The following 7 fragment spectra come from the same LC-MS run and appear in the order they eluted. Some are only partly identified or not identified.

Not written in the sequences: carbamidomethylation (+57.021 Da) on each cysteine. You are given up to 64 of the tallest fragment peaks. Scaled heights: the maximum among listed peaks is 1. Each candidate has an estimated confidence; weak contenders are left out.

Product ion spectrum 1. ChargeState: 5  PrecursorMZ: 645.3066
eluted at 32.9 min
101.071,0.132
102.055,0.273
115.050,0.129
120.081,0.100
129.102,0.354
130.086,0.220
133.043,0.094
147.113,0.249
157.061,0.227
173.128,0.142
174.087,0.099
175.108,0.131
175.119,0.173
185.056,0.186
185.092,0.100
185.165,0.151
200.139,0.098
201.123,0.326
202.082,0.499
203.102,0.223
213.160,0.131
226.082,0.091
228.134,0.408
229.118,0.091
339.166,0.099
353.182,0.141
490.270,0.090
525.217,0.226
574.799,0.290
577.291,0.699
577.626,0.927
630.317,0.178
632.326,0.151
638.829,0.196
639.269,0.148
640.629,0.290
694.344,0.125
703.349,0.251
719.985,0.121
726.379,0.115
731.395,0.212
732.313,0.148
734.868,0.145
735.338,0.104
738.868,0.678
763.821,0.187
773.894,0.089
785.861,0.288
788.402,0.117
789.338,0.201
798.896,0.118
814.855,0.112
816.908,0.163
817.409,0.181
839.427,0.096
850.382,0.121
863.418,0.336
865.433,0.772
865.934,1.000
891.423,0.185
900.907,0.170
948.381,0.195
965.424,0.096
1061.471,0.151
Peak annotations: [(175.119, "y1"), (574.799, "y10²⁺"), (638.829, "y11²⁺"), (703.349, "y12²⁺"), (738.868, "y13²⁺"), (788.402, "y14²⁺"), (203.102, "b2"), (630.317, "y11-NH3²⁺"), (694.344, "y12-H2O²⁺"), (865.433, "y16-H2O²⁺"), (865.934, "y16-NH3²⁺"), (185.092, "b2-H2O"), (814.855, "b16-H2O²⁺"), (175.108, "a2"), (101.071, "imm. Q"), (102.055, "imm. E")]
Sequence: TTDEGAKNNEESPTATVAEQGEDITSKKDR picked at isotope +1
Confidence in the match: 0.55

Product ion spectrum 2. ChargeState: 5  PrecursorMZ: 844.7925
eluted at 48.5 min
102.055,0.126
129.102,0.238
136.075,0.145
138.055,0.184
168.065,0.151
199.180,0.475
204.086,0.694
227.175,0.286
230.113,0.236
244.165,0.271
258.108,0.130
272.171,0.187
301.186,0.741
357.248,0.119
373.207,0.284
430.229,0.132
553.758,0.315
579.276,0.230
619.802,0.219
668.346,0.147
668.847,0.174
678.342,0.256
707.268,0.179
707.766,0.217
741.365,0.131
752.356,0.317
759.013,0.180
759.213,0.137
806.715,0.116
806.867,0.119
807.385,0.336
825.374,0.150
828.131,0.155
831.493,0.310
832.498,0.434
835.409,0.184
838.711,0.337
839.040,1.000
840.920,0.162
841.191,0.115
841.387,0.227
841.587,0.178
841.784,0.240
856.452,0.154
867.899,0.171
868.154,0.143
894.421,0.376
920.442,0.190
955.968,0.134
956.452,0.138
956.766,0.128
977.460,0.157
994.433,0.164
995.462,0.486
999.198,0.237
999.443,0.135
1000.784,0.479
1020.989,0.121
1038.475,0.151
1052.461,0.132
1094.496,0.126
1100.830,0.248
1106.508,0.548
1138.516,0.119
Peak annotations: [(244.165, "y2"), (301.186, "y3"), (579.276, "y5"), (678.342, "y6"), (807.385, "y7"), (894.421, "y8"), (995.462, "y9"), (840.920, "y15²⁺"), (955.968, "y17²⁺"), (1000.784, "y26³⁺"), (1038.475, "y27³⁺"), (227.175, "b2"), (752.356, "b7"), (920.442, "b9"), (977.460, "b10"), (1106.508, "b11"), (553.758, "b11²⁺"), (129.102, "y1-H2O"), (199.180, "a2"), (841.191, "precursor-NH3⁵⁺"), (230.113, "int(QT)"), (258.108, "int(AGE)"), (102.055, "imm. E"), (136.075, "imm. Y"), (841.387, "precursor-NH3⁵⁺ isotope"), (841.587, "precursor-NH3⁵⁺ 2nd isotope"), (841.784, "precursor-NH3⁵⁺ 3rd isotope")]
Sequence: ILEDHGSPAGEIDDEDKDKDETETVKQTQTSEVYDGPK picked at isotope +1
Confidence in the match: 0.90

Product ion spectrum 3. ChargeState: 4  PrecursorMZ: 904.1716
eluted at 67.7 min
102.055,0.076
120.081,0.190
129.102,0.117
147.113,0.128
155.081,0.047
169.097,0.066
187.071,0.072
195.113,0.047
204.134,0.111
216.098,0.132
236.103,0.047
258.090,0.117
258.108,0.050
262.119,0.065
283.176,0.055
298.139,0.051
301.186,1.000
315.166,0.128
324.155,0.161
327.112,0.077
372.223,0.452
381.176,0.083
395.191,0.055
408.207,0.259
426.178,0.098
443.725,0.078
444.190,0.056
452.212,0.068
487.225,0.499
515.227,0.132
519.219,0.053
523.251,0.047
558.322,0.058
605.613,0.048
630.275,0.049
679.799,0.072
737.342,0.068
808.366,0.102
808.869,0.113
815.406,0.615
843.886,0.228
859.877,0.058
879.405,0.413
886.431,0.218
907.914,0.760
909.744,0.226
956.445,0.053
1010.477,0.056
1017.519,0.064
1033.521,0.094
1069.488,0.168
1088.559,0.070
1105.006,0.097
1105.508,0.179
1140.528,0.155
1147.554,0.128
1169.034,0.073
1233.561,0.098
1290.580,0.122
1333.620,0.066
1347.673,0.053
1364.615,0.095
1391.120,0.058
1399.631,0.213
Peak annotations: [(147.113, "y1"), (204.134, "y2"), (301.186, "y3"), (372.223, "y4"), (558.322, "y6"), (815.406, "y8"), (408.207, "y8²⁺"), (443.725, "y9²⁺"), (1033.521, "y10"), (1147.554, "y11"), (1333.620, "y13"), (487.225, "b4"), (679.799, "b12²⁺"), (808.366, "b15²⁺"), (843.886, "b16²⁺"), (879.405, "b17²⁺"), (907.914, "b18²⁺"), (605.613, "b18³⁺"), (956.445, "b19²⁺"), (1069.488, "b21²⁺"), (1105.006, "b22²⁺"), (1140.528, "b23²⁺"), (1169.034, "b24²⁺"), (1233.561, "b25²⁺"), (1290.580, "b26²⁺"), (909.744, "b27³⁺"), (1399.631, "b28²⁺"), (129.102, "y1-H2O"), (283.176, "y3-H2O"), (1391.120, "b28-NH3²⁺"), (155.081, "int(PG)"), (169.097, "int(AP)"), (187.071, "int(GE)"), (195.113, "int(PP)"), (258.090, "int(PC)"), (258.108, "int(AGE)"), (262.119, "int(NF)"), (298.139, "int(PEA)"), (324.155, "int(PPE)"), (381.176, "int(GPPE)"), (395.191, "int(PPEA)"), (444.190, "int(PCSV)"), (515.227, "int(PCSVA)"), (523.251, "int(PPEAAG)"), (102.055, "imm. E"), (120.081, "imm. F"), (808.869, "b15²⁺ isotope"), (1105.508, "b22²⁺ isotope")]
Sequence: SRQDPGTDRTEDSGLAAGPPEAAGENFAPCSVAPGK picked at isotope +1
Confidence in the match: 0.90

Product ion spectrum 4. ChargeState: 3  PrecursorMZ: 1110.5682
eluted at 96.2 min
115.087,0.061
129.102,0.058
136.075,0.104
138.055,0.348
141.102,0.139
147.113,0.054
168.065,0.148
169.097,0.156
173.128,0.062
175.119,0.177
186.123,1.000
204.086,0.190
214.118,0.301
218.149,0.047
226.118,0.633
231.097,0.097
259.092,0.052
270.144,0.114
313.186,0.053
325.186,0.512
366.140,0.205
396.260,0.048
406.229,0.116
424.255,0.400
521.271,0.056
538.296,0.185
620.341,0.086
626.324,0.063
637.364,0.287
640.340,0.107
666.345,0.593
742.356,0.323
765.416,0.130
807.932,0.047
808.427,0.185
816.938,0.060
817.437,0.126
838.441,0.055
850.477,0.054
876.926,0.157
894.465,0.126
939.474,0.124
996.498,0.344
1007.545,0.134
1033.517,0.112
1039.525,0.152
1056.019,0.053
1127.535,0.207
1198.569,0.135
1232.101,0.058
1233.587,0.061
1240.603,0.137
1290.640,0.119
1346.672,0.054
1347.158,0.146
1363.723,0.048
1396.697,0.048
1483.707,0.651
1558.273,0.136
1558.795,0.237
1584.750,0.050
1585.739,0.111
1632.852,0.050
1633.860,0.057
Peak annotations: [(147.113, "y1"), (218.149, "y2"), (406.229, "y4"), (666.345, "y6"), (765.416, "y7"), (939.474, "y9"), (996.498, "y10"), (1127.535, "y11"), (1198.569, "y12"), (1483.707, "y15"), (742.356, "y15²⁺"), (1584.750, "y16"), (876.926, "y18²⁺"), (1346.672, "y26²⁺"), (1558.273, "y30²⁺"), (214.118, "b2"), (538.296, "b5"), (637.364, "b6"), (850.477, "b8"), (129.102, "y1-H2O"), (521.271, "b5-NH3"), (620.341, "b6-NH3"), (186.123, "a2"), (141.102, "int(PA-CO)"), (169.097, "int(PA)"), (226.118, "int(PQ)"), (270.144, "int(PAT)"), (313.186, "int(VVN)"), (325.186, "int(VPQ)"), (424.255, "int(VPQV)"), (136.075, "imm. Y")]
Sequence: NVPQVVNVQELKNNPATPSTAMGSSVPYSTAK picked at isotope +1
Confidence in the match: 0.30
Next best: NVPQVVNVQELKNN[+0.9840]PATPSTAMGSSVPYSTAK, probability 0.25; NVPQVVNVQELKN[+0.9840]NPATPSTAMGSSVPYSTAK, probability 0.20; NVPQVVNVQ[+0.9840]ELKNNPATPSTAMGSSVPYSTAK, probability 0.10

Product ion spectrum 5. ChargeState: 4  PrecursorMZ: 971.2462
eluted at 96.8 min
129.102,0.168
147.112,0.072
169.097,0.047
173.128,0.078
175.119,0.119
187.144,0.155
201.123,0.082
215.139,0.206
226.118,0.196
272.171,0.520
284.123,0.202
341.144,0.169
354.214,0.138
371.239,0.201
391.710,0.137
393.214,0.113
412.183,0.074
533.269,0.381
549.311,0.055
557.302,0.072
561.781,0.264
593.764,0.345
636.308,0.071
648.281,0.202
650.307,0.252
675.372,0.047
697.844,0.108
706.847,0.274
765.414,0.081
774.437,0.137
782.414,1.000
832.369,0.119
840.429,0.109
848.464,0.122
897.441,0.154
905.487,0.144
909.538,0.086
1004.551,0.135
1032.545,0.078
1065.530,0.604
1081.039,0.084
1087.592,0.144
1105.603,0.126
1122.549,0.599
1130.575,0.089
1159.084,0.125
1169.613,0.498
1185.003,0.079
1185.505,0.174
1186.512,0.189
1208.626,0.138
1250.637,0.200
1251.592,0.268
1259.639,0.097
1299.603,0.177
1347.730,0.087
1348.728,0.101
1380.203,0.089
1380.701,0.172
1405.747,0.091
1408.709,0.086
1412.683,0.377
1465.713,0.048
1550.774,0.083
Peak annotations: [(175.119, "y1"), (272.171, "y2"), (371.239, "y3"), (557.302, "y5"), (782.414, "y7"), (391.710, "y7²⁺"), (897.441, "y8"), (1065.530, "y10"), (533.269, "y10²⁺"), (1122.549, "y11"), (561.781, "y11²⁺"), (1251.592, "y12"), (1465.713, "y14"), (648.281, "b6"), (832.369, "b8"), (1186.512, "b12"), (593.764, "b12²⁺"), (1299.603, "b13"), (650.307, "b13²⁺"), (1412.683, "b14"), (706.847, "b14²⁺"), (1081.039, "b21²⁺"), (1130.575, "b22²⁺"), (1159.084, "b23²⁺"), (1208.626, "b24²⁺"), (1380.203, "b27²⁺"), (1408.709, "b28²⁺"), (354.214, "y3-NH3"), (697.844, "b14-H2O²⁺"), (1250.637, "b25-NH3²⁺"), (169.097, "int(PA)"), (173.128, "int(VT-CO)"), (187.144, "int(TL-CO)"), (201.123, "int(VT)"), (215.139, "int(TL)"), (226.118, "int(PQ)"), (284.123, "int(PGE)"), (341.144, "int(DPQ)"), (412.183, "int(ADPQ)"), (1380.701, "b27²⁺ isotope")]
Sequence: SSDKTEPSPGEAILPQKPSPNVGVTLEGPADPQADVPR picked at isotope +1
Confidence in the match: 0.90

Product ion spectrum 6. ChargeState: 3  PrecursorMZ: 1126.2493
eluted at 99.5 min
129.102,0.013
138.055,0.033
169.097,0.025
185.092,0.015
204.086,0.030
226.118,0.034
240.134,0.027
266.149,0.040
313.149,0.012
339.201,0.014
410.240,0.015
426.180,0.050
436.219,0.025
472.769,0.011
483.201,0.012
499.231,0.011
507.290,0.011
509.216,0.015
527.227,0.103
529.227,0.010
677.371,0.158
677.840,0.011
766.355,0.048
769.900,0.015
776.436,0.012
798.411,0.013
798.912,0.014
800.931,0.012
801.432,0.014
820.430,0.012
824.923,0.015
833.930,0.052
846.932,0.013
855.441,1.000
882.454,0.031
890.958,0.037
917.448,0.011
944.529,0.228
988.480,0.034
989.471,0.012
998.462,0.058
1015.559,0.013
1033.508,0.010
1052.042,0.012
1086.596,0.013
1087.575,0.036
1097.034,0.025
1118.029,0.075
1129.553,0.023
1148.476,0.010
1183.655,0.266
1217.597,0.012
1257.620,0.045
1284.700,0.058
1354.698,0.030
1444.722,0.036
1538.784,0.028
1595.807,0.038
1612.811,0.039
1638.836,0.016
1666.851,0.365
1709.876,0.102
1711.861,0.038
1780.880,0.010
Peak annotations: [(677.371, "y7"), (776.436, "y8"), (944.529, "y10"), (472.769, "y10²⁺"), (1015.559, "y11"), (1086.596, "y12"), (1183.655, "y13"), (1284.700, "y14"), (1444.722, "y15"), (1612.811, "y17"), (1709.876, "y18"), (855.441, "y18²⁺"), (890.958, "y19²⁺"), (226.118, "b3"), (313.149, "b4"), (1257.620, "b14"), (677.840, "b15²⁺"), (1595.807, "b17"), (798.411, "b17²⁺"), (1666.851, "b18"), (833.930, "b18²⁺"), (882.454, "b19²⁺"), (1097.034, "b23²⁺"), (846.932, "y18-NH3²⁺"), (824.923, "b18-H2O²⁺"), (169.097, "int(AP)"), (185.092, "int(PS)"), (240.134, "int(PAA)"), (266.149, "int(APP)"), (339.201, "int(PQL)"), (410.240, "int(PQLA)"), (426.180, "int(PPAC)"), (507.290, "int(PQLAP)"), (527.227, "int(PPACT)"), (798.912, "b17²⁺ isotope")]
Sequence: GAPSPGVLGPHASEPQLAPPACTPAAPAVPGPPGPR picked at isotope +1
Confidence in the match: 0.90

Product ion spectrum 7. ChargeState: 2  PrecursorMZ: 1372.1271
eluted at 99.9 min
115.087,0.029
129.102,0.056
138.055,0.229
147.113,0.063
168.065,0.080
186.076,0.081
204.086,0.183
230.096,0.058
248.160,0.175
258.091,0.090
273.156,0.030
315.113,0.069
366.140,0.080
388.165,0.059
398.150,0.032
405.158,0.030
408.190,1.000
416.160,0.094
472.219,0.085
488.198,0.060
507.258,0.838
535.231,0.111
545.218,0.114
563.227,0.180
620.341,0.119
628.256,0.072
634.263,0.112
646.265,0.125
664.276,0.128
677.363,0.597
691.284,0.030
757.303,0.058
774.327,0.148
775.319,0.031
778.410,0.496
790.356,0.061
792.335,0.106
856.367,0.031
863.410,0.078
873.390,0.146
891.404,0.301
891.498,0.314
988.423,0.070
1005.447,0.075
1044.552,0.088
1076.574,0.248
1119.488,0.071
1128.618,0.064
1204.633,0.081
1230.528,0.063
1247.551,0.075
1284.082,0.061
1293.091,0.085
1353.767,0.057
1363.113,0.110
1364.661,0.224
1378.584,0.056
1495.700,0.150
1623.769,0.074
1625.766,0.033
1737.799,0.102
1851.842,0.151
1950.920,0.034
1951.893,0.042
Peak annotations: [(147.113, "y1"), (248.160, "y2"), (408.190, "y3"), (507.258, "y4"), (620.341, "y5"), (677.363, "y6"), (778.410, "y7"), (891.498, "y8"), (1076.574, "y10"), (1204.633, "y11"), (1364.661, "y12"), (1495.700, "y13"), (1623.769, "y14"), (1737.799, "y15"), (1851.842, "y16"), (1950.920, "y17"), (416.160, "b4"), (563.227, "b5"), (664.276, "b6"), (792.335, "b7"), (891.404, "b8"), (1005.447, "b9"), (1119.488, "b10"), (1247.551, "b11"), (1378.584, "b12"), (129.102, "y1-H2O"), (1284.082, "y22-NH3²⁺"), (398.150, "b4-H2O"), (545.218, "b5-H2O"), (646.265, "b6-H2O"), (774.327, "b7-H2O"), (873.390, "b8-H2O"), (988.423, "b9-NH3"), (1230.528, "b11-NH3"), (388.165, "a4"), (535.231, "a5"), (863.410, "a8"), (1363.113, "precursor-NH3²⁺"), (230.096, "int(PC-CO)"), (258.091, "int(PC)"), (315.113, "int(GPC)"), (405.158, "int(PCF)"), (634.263, "int(PCFTQ)")]
Sequence: TGPCFTQVNNQMCQGQLTGIVCTK picked at isotope +1
Confidence in the match: 0.90

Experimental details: The material is from Homo sapiens. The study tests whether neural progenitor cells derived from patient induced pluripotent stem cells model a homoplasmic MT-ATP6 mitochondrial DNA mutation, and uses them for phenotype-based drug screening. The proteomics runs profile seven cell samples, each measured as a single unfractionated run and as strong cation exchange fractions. Conditions of this sample: method: strong cation exchange fractionation; extract: strong cation exchange peptide fraction; fraction: SCX fraction 4. The sample was digested using trypsin. Method used for fragmentation: HCD.